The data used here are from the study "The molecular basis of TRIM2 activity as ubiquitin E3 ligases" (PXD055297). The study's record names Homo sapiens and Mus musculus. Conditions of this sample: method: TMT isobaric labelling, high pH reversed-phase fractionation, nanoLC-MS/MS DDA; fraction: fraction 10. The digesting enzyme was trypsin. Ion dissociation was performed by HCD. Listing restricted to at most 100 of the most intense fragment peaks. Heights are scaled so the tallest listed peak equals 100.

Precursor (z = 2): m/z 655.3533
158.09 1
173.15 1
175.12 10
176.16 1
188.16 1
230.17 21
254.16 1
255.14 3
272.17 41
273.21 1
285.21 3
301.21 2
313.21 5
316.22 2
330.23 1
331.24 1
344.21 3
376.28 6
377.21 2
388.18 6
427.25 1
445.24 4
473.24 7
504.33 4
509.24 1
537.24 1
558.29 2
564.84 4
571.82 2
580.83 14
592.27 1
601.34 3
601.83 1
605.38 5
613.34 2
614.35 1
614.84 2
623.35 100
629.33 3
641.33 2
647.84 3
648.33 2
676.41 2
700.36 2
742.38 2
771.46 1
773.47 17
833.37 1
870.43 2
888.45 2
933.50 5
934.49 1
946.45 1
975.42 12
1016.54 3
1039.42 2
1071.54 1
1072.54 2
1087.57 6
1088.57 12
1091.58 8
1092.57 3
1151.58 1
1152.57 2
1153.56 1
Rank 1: (+229.16)-M(+15.99)C(+57.02)PATQK(+229.16) (confidence 90%)
Modifications: a TMT 6/10/11-plex tag on the N-terminus, oxidation on M1, carbamidomethylation on C2 and a TMT 6/10/11-plex tag on K7
Molecular formula: C49[13C]8H98N12[15N]2O16S2
Precursor error: -1.2 ppm
Explained intensity: 47%
Bond coverage: 6 of 6
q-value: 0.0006
Observed mass: 1308.692 Da
Order taken from the database: none
Peak assignments:
precursor-CH4SO^2: 623.35
tag ion: 230.17
y5: 773.47
b2-CH4SO: 473.24
y1: 376.28
y3: 605.38
y6: 933.50
y2: 504.33
b4-CH4SO: 641.33
b1: 377.21
b6-CH4SO: 870.43
y4: 676.41
b2: 537.24
a2: 509.24